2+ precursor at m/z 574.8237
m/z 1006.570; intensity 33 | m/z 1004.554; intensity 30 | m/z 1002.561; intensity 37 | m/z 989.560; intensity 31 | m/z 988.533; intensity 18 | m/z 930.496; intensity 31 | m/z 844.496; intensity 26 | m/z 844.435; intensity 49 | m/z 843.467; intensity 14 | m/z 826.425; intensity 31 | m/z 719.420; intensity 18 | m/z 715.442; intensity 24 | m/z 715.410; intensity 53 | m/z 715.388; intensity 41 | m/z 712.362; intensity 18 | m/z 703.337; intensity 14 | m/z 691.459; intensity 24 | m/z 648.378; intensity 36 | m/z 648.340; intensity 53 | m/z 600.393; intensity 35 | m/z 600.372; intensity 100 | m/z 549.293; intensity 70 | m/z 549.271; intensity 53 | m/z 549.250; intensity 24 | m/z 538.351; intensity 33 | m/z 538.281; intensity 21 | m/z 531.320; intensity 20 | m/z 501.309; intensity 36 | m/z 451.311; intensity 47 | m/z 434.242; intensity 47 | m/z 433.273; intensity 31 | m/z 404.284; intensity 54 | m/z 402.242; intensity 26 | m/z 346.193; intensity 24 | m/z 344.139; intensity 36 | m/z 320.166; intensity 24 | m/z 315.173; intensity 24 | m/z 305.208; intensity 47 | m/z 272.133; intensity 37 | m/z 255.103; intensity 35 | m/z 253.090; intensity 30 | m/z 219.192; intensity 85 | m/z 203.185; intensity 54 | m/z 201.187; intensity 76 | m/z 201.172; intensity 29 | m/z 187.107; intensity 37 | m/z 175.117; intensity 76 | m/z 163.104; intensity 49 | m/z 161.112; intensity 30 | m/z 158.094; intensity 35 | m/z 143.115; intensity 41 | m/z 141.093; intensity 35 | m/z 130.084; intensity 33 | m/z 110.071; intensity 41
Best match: [iTRAQ8plex]-EDVVLNR
Chance of being right: 98%
Share of listed intensity explained: 23%
Bond coverage: 5 of 6
Protein match: Protein-tyrosine kinase 2-beta (Ptk2b, P70600)
Stretches of unproven order: L5-N6
Assigned peaks: 158.094 [y1-NH3], 175.117 [y1], 272.133 [y2-NH3], 305.208 [tag ion], 402.242 [y3], 501.309 [y4], 549.293 [b2], 600.393 [y5], 648.340 [b3], 715.410 [y6]

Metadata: The sample was taken from Rattus norvegicus. Sample conditions: strain: Sprague-Dawley; material: whole brain tissue; time: 24 h after surgery; mixed groups: cecal ligation and puncture sepsis and sham surgery. The digest was prepared with trypsin. The experiment used TripleTOF 5600 as its mass spectrometer.